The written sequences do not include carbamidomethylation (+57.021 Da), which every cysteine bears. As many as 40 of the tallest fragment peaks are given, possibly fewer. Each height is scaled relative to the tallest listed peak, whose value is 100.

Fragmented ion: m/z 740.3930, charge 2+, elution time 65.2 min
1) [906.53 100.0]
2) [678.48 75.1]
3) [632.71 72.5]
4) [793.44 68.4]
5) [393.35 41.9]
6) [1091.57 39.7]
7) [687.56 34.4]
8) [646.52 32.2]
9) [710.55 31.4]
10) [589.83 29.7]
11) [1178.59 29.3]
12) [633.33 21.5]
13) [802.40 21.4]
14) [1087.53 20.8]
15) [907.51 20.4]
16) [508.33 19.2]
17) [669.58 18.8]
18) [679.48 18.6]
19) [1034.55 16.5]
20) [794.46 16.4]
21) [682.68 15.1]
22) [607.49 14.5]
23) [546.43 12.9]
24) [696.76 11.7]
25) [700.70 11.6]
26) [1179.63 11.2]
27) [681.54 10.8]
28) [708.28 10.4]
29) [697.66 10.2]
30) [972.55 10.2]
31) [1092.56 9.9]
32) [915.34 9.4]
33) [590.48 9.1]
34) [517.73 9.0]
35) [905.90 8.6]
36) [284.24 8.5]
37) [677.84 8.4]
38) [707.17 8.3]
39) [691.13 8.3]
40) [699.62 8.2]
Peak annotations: 284.24 -> b3-H2O | 393.35 -> y3 | 508.33 -> y4 | 546.43 -> a6 or y10^2+ | 589.83 -> y11^2+ | 607.49 -> y5 | 646.52 -> y12^2+ | 669.58 -> b7-H2O | 678.48 -> y6 | 679.48 -> y6 isotope | 687.56 -> b7 | 793.44 -> y7 | 794.46 -> y7 isotope | 802.40 -> b8 | 906.53 -> y8 | 907.51 -> y8 isotope | 972.55 -> b10 | 1034.55 -> y9 | 1087.53 -> b11 | 1091.57 -> y10 | 1092.56 -> y10 isotope | 1178.59 -> y11 | 1179.63 -> y11 isotope
Peptide candidates:
1) STLSGKLDAVDFAR, probability 99%
PTMs: none
Chemical formula: C64H106N18O22
Monoisotopic mass: 1478.7729 Da
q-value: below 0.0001
From protein: Transferrin receptor protein 1 (TFRC, A0AAA9U1C1)
Species: Bos taurus
Precursor neutral mass: 1478.771 Da
Order not fixed by the main ion series: S1-T2, F12-R14

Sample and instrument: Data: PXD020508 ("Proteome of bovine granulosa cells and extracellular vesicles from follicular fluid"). The sample comes from Bos taurus. Sample details: material: follicular fluid extracellular vesicles; setting: small antral follicles 3-6 mm; extract: SDS-PAGE 10 bands, in-gel trypsin digest. enzyme=trypsin. Instrument = LTQ Orbitrap Velos. Fragment masses are of low resolution, good to about 0.5 m/z.